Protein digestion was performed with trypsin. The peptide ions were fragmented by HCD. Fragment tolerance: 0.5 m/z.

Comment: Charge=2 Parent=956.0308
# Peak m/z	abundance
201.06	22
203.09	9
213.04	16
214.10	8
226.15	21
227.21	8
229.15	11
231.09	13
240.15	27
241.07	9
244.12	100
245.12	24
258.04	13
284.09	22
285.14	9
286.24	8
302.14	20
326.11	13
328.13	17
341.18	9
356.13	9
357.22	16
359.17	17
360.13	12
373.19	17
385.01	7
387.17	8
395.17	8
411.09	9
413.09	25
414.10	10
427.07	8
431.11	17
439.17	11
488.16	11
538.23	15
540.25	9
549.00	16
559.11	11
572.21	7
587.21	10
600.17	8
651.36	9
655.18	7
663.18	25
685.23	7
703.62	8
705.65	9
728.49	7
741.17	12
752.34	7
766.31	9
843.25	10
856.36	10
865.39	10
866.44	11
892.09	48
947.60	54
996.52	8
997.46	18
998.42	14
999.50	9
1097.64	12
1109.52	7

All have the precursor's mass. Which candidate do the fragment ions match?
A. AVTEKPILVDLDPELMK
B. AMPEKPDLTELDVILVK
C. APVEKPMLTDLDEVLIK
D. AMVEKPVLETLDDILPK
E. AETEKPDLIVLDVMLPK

Answer E: AETEKPDLIVLDVMLPK.

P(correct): 99%
Peak annotations:
* 201.06 = b2
* 226.15 = y2-H2O
* 244.12 = y2
* 284.09 = b3-H2O
* 302.14 = b3
* 357.22 = y3
* 413.09 = b4-H2O
* 414.10 = b4-H2O iso1
* 431.11 = b4
* 488.16 = y4
* 559.11 = b5
* 587.21 = y5
* 685.23 = y6-NH3
* 741.17 = y13 2+
* 866.44 = b8-H2O
* 997.46 = b9
* 998.42 = b9 iso1